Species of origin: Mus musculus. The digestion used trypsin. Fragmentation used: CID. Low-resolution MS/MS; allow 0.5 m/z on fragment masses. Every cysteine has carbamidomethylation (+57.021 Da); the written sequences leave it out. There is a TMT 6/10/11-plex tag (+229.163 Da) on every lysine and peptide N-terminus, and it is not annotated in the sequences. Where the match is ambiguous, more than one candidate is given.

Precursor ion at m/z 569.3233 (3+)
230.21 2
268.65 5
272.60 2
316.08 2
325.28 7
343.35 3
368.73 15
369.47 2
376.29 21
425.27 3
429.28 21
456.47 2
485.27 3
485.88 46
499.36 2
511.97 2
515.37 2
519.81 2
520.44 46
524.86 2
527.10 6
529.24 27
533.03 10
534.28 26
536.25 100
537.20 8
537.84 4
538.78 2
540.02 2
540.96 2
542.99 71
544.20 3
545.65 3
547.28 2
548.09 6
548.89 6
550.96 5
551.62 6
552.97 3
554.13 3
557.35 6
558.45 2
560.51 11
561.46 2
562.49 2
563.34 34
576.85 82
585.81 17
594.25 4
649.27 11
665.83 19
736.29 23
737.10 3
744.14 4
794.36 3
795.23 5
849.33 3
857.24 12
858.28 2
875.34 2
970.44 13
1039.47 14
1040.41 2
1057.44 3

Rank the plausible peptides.
AEAENLLSLCK (confident, 99%)

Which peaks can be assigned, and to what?
268.65 [y2++], 368.73 [y4++], 376.29 [y1], 425.27 [y5++], 429.28 [b6++], 485.88 [b7++], 520.44 [b8-H2O++], 529.24 [b8++], 536.25 [y2], 537.20 [y2 isotope], 563.34 [p-H2O+++], 576.85 [b9-H2O++], 585.81 [b9++], 649.27 [y3], 665.83 [b10++], 736.29 [y4], 737.10 [y4 isotope], 849.33 [y5], 857.24 [b6], 858.28 [b6 isotope], 970.44 [b7], 1039.47 [b8-H2O], 1057.44 [b8]

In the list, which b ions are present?
b6, b7, b8, b9 and b10.

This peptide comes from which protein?
SH2 domain-containing adapter protein D (Shd, O88834), residues 233 to 243.